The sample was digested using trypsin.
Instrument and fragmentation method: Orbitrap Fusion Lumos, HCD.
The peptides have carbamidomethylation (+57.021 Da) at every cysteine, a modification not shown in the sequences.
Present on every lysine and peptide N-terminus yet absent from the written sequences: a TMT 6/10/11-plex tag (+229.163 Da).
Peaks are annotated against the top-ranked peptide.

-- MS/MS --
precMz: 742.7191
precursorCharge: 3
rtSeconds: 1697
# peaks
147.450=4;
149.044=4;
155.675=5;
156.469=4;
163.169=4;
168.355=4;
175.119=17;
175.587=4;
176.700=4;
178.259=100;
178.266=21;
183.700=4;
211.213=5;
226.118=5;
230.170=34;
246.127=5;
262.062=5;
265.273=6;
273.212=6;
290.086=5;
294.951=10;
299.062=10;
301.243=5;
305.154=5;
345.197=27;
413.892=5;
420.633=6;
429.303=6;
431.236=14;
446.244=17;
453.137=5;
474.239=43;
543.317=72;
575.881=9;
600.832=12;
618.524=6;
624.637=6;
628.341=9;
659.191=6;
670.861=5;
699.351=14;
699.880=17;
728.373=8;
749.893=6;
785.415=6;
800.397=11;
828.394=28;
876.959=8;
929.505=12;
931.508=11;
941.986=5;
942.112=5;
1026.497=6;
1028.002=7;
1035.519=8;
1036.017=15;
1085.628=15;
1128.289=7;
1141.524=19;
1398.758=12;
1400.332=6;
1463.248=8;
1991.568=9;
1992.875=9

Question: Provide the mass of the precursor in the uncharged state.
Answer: 2225.135 Da; that is (m/z − 1.00728) times 3.

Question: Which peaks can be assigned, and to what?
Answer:
* 543.32 = y7 2+
* 474.24 = b2
* 230.17 = whole tag
* 828.39 = b5
* 345.20 = b1
* 1141.52 = b8
* 175.12 = y1
* 699.88 = y10 2+
* 446.24 = a2
* 1085.63 = y7
* 699.35 = b4
* 431.24 = y3
* 600.83 = y8 2+
* 1398.76 = y10
* 800.40 = a5
* 728.37 = y6
* 876.96 = y13 2+
* 429.30 = int KA
* 749.89 = b9 2+
* 1026.50 = b7
* 785.42 = b10 2+
* 226.12 = int PQ

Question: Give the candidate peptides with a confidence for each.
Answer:
#1 DEPQEPTN(+0.98)KAPEQQR, high